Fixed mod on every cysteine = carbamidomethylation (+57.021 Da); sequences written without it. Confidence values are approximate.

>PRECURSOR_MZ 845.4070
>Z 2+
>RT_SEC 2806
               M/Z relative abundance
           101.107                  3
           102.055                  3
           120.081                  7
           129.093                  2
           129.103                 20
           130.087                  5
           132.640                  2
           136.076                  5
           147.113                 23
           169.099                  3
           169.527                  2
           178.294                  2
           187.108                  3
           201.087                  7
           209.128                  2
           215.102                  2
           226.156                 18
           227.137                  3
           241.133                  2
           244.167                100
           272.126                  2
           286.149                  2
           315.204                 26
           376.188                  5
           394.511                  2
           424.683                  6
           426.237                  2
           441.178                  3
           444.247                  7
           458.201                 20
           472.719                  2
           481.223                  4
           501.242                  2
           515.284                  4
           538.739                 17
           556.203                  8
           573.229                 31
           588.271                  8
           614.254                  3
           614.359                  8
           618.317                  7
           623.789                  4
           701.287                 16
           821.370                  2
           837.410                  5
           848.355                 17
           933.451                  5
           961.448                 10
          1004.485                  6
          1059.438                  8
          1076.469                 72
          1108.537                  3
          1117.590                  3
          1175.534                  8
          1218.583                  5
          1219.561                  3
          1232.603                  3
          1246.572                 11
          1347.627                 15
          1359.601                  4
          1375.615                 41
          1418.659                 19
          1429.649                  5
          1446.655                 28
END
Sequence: REGDDQFLDVAEAPK
Probability correct: 0.99
Precursor mass error: -0.7 ppm
Cleavages seen: 12 of 14
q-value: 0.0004
Protein match: Alpha-1B-glycoprotein (A1BG, A0A6P9F6J9)
Position in protein: 18-32
Neutral mass: 1688.799 Da
Residues whose order the peaks leave open: R1-E2, G3-D4
Labelled peaks: 147.113 is y(1), 244.167 is y(2), 315.204 is y(3), 444.247 is y(4), 515.284 is y(5), 614.359 is y(6), 1117.590 is y(10), 286.149 is b(2), 458.201 is b(4), 573.229 is b(5), 701.287 is b(6), 848.355 is b(7), 424.683 is b(7)++, 961.448 is b(8), 481.223 is b(8)++, 1076.469 is b(9), 538.739 is b(9)++, 1175.534 is b(10), 588.271 is b(10)++, 1246.572 is b(11), 623.789 is b(11)++, 1375.615 is b(12), 1446.655 is b(13), 129.103 is y(1)-H2O, 130.087 is y(1)-NH3, 226.156 is y(2)-H2O, 227.137 is y(2)-NH3, 426.237 is y(4)-H2O, 441.178 is b(4)-NH3, 556.203 is b(5)-NH3, 1059.438 is b(9)-NH3, 933.451 is a(8), 1218.583 is a(11), 1347.627 is a(12), 1418.659 is a(13), 169.099 is internal AP, 187.108 is internal DV-CO, 201.087 is internal AE, 215.102 is internal DV, 272.126 is internal AEA, 376.188 is internal FLD, 101.107 is immonium K, 102.055 is immonium E, 120.081 is immonium F

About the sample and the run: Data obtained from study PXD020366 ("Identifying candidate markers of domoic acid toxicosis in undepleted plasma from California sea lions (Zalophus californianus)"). Species of origin: Zalophus californianus. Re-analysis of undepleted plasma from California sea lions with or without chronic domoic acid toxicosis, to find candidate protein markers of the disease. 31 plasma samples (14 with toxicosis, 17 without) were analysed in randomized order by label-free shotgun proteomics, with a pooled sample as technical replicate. Experimental condition: material: plasma, undepleted. For digestion, trypsin was used. Source instrument: Orbitrap Fusion Lumos.